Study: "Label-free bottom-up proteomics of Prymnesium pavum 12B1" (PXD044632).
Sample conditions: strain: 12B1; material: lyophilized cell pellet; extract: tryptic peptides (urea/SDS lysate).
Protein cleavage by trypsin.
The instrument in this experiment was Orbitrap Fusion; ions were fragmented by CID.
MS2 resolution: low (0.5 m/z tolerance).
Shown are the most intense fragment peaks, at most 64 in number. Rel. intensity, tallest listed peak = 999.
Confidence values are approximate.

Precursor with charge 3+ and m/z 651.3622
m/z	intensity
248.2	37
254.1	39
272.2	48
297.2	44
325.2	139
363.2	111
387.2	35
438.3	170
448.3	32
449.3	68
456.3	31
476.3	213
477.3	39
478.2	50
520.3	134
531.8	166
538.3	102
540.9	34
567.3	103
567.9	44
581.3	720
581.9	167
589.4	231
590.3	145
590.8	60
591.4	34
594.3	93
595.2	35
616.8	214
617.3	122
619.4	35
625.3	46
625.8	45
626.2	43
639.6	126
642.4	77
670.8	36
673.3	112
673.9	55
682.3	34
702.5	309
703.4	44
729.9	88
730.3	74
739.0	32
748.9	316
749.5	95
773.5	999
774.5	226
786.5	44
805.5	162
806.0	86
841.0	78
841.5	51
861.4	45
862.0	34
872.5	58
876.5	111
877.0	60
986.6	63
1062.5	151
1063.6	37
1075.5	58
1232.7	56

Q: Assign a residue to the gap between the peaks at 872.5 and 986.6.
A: With a residue mass of 114.0, asparagine (N) matches the gap of 114.1.

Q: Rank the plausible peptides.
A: EAAALRPEQNVAILLDTK, probability 0.99

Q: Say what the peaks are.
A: y2 248.2, b3-H2O 254.1, b3 272.2, b4-H2O 325.2, y3 363.2, y7²⁺ 387.2, b5-H2O 438.3, b5 456.3, y4 476.3, y4 isotope 477.3, b10²⁺ 540.9, b11-H2O²⁺ 581.3, y5 589.4, b6-H2O 594.3, b12-H2O²⁺ 616.8, b12²⁺ 625.8, y12²⁺ 670.8, b13-H2O²⁺ 673.3, b13²⁺ 682.3, y6 702.5, y6 isotope 703.4, b14-H2O²⁺ 729.9, b14²⁺ 739.0, y13²⁺ 748.9, y7 773.5, y7 isotope 774.5, b15-H2O²⁺ 786.5, y14²⁺ 805.5, y15²⁺ 841.0, y8 872.5, y16²⁺ 876.5, y9 986.6, b10-H2O 1062.5, b10-H2O isotope 1063.6, b12-H2O 1232.7

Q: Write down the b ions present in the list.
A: b3, b5, b10, b12, b13 and b14.